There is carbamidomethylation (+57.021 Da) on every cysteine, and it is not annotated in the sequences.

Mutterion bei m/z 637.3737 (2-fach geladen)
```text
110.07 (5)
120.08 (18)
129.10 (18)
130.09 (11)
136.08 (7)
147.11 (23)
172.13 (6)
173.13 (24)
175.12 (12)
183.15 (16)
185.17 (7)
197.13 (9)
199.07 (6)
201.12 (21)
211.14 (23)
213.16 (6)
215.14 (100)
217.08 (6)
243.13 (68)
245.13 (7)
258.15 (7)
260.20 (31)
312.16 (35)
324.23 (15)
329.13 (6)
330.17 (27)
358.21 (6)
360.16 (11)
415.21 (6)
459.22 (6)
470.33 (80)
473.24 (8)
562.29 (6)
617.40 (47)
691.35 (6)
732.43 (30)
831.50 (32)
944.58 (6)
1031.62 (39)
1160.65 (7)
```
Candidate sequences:
1. IESLVDFPILK - very strong
Calculated monoisotopic mass: 1272.7329 Da
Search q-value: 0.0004
Protein: Glutamyl-tRNA(Gln) amidotransferase subunit A, mitochondrial (LOC118270552, A0A9R0D6K8)
Residues: 481-491
Measured neutral mass: 1272.733 Da
Stretches of unproven order: P8-I9
Interpreted peaks: a2 at 215.14; y4 at 470.33; b2 at 243.13; y5 at 617.40; y9 at 1031.62; b3-H2O at 312.16; y7 at 831.50; y2 at 260.20; y6 at 732.43; b3 at 330.17; int(SL-CO) at 173.13; int(PI) at 211.14; y1 at 147.11; int(SL) at 201.12; imm F at 120.08; y1-H2O at 129.10; int(PI-CO) at 183.15; int(PIL) at 324.23; int(DFP) at 360.16; y1-NH3 at 130.09; int(DFPI) at 473.24; int(FP) at 245.13; y10 at 1160.65; int(LV-CO) at 185.17; y8 at 944.58; int(ES) at 217.08; int(ES-H2O) at 199.07; int(LV) at 213.16; int(VDFP) at 459.22; int(FPI) at 358.21

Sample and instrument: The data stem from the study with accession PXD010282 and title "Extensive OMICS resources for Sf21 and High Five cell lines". The study covers Spodoptera frugiperda and Trichoplusia ni. Sample conditions: strain: Sf21; material: cells; extract: tryptic peptides, high pH reversed-phase prefractionated; method: MaxQuant Andromeda peak list, HCD FTMS. Cleaved with trypsin. Fragments with a clear isotope pattern were recalculated as singly charged ions.